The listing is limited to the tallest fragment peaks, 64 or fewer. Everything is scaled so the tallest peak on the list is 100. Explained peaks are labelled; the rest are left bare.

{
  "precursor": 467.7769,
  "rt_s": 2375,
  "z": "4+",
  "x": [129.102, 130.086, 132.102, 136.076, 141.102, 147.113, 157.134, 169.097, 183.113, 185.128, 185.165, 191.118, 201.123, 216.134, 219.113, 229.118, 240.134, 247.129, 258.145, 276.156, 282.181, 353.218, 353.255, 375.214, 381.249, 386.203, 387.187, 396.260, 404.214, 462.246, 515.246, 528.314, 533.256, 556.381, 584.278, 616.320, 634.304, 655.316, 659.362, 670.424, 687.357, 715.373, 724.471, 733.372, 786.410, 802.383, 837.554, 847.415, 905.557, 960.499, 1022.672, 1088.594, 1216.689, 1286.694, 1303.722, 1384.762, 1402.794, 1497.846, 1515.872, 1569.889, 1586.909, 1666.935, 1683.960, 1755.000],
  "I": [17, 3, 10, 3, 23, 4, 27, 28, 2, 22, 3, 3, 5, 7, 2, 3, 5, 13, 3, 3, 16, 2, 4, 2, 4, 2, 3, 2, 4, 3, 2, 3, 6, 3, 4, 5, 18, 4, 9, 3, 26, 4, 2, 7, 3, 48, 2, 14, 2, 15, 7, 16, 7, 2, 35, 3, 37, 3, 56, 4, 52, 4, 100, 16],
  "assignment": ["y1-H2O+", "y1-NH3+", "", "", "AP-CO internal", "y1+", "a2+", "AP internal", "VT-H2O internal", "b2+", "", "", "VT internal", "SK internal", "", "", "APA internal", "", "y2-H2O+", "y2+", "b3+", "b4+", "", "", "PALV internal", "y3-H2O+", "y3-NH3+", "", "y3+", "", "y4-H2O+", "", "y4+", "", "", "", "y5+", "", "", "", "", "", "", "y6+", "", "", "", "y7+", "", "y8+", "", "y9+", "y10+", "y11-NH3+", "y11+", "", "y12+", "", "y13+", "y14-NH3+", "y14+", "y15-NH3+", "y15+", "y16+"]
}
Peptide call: IAPALVSKKLNVTEQEK (prob. 99%)
Formula: C83H146N22O26
Calculated monoisotopic mass: 1867.0779 Da
Backbone bonds with an ion: 16 of 16
Protein match: Alpha-enolase (ENO1, P06733)
Location: 73-89
Measured neutral mass: 1867.078 Da
Probably mixed in: FARSPGADL [z=2] - y1+ = 132.102, b2+ = 219.113, y2+ = 247.129, b3+ = 375.214, b4+ = 462.246, b6+ = 616.320, b7+ = 687.357, y7+ = 715.373, y8+ = 786.410, b8+ = 802.383

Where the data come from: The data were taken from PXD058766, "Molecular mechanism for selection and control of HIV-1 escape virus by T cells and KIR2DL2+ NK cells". Species in the dataset: Homo sapiens and Human immunodeficiency virus 1. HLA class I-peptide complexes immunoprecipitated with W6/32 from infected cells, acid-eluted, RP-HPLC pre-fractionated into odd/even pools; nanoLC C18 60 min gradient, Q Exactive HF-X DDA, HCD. The sample: strain: CD4.221-C*12:02; material: B lymphoblastoid cells; treatment: HIV-1 NL4-3 PolV472A infection; genotype: virus Pol V472A mutant; time: 3 days post infection; extract: HLA class I peptides (W6/32 immunoprecipitation); fraction: odd fraction pool. There was no protease digestion in this experiment.